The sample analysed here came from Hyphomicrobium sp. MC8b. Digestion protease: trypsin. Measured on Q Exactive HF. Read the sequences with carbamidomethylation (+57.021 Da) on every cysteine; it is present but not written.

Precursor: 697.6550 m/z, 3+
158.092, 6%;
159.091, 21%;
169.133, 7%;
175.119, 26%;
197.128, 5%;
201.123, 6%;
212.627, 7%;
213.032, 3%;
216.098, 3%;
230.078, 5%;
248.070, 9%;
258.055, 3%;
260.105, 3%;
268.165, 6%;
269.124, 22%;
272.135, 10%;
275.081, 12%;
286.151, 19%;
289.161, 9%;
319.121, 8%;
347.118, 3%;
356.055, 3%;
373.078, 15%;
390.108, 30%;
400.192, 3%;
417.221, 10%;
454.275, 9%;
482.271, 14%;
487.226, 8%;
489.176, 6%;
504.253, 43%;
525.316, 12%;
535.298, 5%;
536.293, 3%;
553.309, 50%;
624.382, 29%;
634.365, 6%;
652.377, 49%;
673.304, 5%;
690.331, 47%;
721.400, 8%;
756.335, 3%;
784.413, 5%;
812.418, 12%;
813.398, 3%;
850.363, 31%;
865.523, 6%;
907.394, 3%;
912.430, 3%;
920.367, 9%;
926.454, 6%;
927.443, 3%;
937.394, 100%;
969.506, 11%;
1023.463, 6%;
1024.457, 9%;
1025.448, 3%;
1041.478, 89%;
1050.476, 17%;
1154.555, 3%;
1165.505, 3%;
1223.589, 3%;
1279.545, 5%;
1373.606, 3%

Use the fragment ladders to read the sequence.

Precursor record: m/z 697.6550 | charge 3+ | neutral mass 2089.943 Da.

Series: y; read from: C-terminus; start: water plus a proton (19.018):
y1 175.119: +156.101 = R
y2 289.161: +114.042 = N
y3 417.221: +128.060 = Q
y4 504.253: +87.032 = S
y5 690.331: +186.078 = W
y6 850.363: +160.032 = C(+57.02)
y7 937.394: +87.031 = S
y8 1050.476: +113.082 = L/I
y9 1165.505: +115.029 = D
y10 1279.545: +114.040 = N
Between the last y ion and the whole peptide (MH+): 811.41 = a gap that this step does not resolve

From the N-terminus, the b series, with one proton (1.007) as its origin:
b2 286.151: +285.144 = a gap, perhaps E + R, or V + W
b4 482.271: +196.120 = a gap, perhaps P + V
b5 553.309: +71.038 = A
b6 652.377: +99.068 = V
b8 926.454: +274.077 = a gap, perhaps C(+57.02) + N
b9 1041.478: +115.024 = D
b10 1154.555: +113.077 = L/I

From b 652.377, y 1279.545 and the neutral mass: 160.04 = C(+57.02)

Combined: (285.144 Da)(196.120 Da)AVCNDLSCWSQNR. These steps give only the mass of each gap. L = Leu or Ile.

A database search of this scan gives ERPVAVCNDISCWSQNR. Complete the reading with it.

ER weighs 285.144, for the gap of 285.144.
PV weighs 196.121, for the gap of 196.120.
Total: 2089.942 Da calculated, 2089.943 Da from the precursor.

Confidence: confident, 99%
Peak annotations: {"y1-NH3": 158.092, "Imm-W": 159.091, "PV-CO internal": 169.133, "y1": 175.119, "PV internal": 197.128, "IS internal": 201.123, "SQ internal": 216.098, "ND internal": 230.078, "SC internal": 248.070, "VC internal": 260.105, "PVA internal": 268.165, "b2-NH3": 269.124, "y2-NH3": 272.135, "CN internal": 275.081, "b2": 286.151, "y2": 289.161, "CW-CO internal": 319.121, "CW internal": 347.118, "CND internal": 390.108, "y3-NH3": 400.192, "y3": 417.221, "a4": 454.275, "b4": 482.271, "y4-NH3": 487.226, "VCND internal": 489.176, "y4": 504.253, "a5": 525.316, "b5-H2O": 535.298, "b5": 553.309, "a6": 624.382, "b6-H2O": 634.365, "b6": 652.377, "y5-NH3": 673.304, "y5": 690.331, "y6": 850.363, "y7-NH3": 920.367, "b8": 926.454, "y7": 937.394, "b9-H2O": 1023.463, "b9-NH3": 1024.457, "b9": 1041.478, "y8": 1050.476, "b10": 1154.555, "y9": 1165.505, "b11-H2O": 1223.589, "y10": 1279.545}